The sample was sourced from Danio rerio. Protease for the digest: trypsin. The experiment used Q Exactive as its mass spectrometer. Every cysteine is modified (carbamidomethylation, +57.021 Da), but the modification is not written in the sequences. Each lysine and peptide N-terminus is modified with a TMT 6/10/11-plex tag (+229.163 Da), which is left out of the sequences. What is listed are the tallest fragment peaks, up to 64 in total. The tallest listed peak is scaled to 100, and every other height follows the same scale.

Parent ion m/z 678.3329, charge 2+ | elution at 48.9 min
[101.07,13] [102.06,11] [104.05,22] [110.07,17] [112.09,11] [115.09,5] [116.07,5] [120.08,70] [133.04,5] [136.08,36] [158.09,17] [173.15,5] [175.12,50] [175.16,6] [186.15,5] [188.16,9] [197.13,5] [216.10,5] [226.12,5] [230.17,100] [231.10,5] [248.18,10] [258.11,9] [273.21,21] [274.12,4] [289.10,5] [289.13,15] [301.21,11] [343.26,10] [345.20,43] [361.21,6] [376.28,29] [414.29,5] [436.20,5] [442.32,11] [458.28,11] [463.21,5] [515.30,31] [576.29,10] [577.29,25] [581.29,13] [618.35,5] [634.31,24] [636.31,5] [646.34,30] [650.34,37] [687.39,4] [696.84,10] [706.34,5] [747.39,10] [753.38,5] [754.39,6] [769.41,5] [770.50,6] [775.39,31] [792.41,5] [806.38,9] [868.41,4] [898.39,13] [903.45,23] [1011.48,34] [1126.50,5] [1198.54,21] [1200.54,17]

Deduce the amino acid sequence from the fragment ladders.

The precursor at m/z 678.3329 with charge 2+ has a neutral mass of 1354.651 Da.

In the y series, reading runs from the C-terminus and begins at water plus a proton (19.018):
y1 175.12: +156.10 = R
y ion 581.29: +406.17 = an open gap
y ion 898.39: +317.10 = possibly M + W (order not shown)
y ion 1011.48: +113.09 = L/I
What remains between the final y ion and the whole peptide (MH+)? 344.18 = D with the terminal +229.16

Reading from the N-terminal end, the b series starts at a proton (1.007):
b1 345.20: +344.19 = D with the terminal +229.16
b2 458.28: +113.08 = L/I
b3 515.30: +57.02 = G
b4 646.34: +131.04 = M
b5 775.39: +129.05 = E
b6 903.45: +128.06 = Q
MH+ minus water minus the last b ion: 434.20 = an open gap

Between the cleavages of b 903.45 and y 175.12, by the precursor mass: 278.10 = possibly D + Y, or F + M, or M + M(+15.99) (order not shown)

Combined: DLGMEQ{278.10}R. These steps give only the mass of each gap. Mass does not tell L from I, so L stands for either.

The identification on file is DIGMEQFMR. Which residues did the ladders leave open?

FM accounts for the 278.10 gap (calc. 278.109).
Calculated mass 1354.658 Da; observed 1354.651 Da.

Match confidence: firm
Labelled peaks: 101.07 is imm. Q, 102.06 is imm. E, 104.05 is imm. M, 112.09 is imm. R-NH3, 120.08 is imm. F, 158.09 is y1-NH3+, 175.12 is y1+, 230.17 is whole tag, 258.11 is EQ internal, 289.13 is y2-NH3+, 345.20 is b1+, 436.20 is y3-NH3+, 458.28 is b2+, 515.30 is b3+, 581.29 is y4+, 618.35 is a4+, 646.34 is b4+, 747.39 is a5+, 775.39 is b5+, 898.39 is y7+, 903.45 is b6+, 1011.48 is y8+